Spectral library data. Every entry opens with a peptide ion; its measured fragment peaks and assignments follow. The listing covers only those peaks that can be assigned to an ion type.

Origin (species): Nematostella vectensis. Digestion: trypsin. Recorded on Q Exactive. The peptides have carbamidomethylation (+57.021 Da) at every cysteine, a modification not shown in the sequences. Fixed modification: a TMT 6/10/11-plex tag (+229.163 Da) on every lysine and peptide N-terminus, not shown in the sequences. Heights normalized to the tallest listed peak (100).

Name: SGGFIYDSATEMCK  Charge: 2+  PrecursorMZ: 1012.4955
136.075 5 Imm-Y
230.169 100 whole tag
289.207 8 a1
317.201 18 b1
374.223 4 b2
376.275 25 y1
431.244 7 b3
536.305 14 y2
550.316 15 a4
578.312 29 b4
663.403 6 a5
667.344 15 y3
691.401 10 b5
796.387 6 y4
897.434 7 y5
969.483 23 b7
1055.502 19 y7
1170.532 6 y8
1333.583 8 y9
Certainty: 99%